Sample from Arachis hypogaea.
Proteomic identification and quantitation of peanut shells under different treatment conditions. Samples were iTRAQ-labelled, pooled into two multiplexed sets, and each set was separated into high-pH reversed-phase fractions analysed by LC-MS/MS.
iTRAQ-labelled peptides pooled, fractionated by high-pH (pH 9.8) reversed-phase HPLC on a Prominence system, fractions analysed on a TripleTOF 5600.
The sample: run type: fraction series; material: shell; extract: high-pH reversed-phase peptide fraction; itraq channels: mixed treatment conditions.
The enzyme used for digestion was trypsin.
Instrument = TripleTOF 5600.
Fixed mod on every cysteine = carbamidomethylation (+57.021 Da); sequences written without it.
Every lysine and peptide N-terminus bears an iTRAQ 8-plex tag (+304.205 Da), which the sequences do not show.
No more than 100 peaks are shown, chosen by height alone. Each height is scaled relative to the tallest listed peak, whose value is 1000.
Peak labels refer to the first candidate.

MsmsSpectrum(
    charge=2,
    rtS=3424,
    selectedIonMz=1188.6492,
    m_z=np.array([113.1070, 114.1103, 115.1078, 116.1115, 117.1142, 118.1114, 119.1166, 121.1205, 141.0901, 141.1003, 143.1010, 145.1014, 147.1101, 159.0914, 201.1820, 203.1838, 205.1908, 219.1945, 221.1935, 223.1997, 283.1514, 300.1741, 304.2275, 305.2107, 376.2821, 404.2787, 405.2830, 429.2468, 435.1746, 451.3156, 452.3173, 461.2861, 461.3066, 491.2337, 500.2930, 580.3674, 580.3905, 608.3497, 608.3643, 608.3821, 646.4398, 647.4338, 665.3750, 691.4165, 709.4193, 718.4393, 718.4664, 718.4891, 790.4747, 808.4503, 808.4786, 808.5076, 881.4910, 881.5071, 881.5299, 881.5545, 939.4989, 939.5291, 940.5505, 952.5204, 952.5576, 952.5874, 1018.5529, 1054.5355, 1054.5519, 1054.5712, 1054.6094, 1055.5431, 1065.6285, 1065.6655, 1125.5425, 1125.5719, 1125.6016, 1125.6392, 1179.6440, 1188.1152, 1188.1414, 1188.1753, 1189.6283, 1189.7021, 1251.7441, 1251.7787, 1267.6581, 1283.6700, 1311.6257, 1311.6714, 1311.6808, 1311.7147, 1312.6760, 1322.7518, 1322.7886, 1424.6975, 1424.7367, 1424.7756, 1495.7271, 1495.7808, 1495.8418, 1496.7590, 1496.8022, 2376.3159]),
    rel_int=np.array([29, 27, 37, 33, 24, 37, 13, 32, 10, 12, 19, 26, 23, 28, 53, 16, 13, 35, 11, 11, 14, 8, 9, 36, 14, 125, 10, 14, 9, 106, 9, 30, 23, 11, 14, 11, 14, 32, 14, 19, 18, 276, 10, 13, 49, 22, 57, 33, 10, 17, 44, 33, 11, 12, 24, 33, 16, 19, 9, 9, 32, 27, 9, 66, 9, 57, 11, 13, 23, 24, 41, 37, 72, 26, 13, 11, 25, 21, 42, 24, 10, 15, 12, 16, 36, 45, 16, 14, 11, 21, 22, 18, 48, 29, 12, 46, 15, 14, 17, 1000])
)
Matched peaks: 113.1070 -> reporter, 114.1103 -> reporter, 115.1078 -> reporter, 116.1115 -> reporter, 117.1142 -> reporter, 118.1114 -> reporter, 119.1166 -> reporter, 121.1205 -> reporter, 159.0914 -> imm. W, 305.2107 -> whole tag, 376.2821 -> a1, 404.2787 -> b1, 405.2830 -> b1 isotope, 451.3156 -> y1, 452.3173 -> y1 isotope, 461.3066 -> b2, 580.3674 -> a3, 608.3643 -> b3, 647.4338 -> y3, 691.4165 -> b4-H2O, 709.4193 -> b4, 718.4664 -> y4, 790.4747 -> b5-H2O, 808.4786 -> b5, 881.5299 -> y5, 939.5291 -> b6, 952.5874 -> y6, 1054.5712 -> b7, 1065.6655 -> y7, 1125.6016 -> b8, 1179.6440 -> p-H2O^2+, 1251.7441 -> y8, 1283.6700 -> a9, 1311.6714 -> b9, 1312.6760 -> b9 isotope, 1322.7886 -> y9, 1424.7367 -> b10, 1495.7808 -> b11, 2376.3159 -> p
Putative IDs:
  VGFTVMDAWLAYAPVK: high
Mods: only the fixed ones | Error: -14.1 ppm | Intensity explained: 67% | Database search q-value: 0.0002 | Neutral mass: 2375.284 Da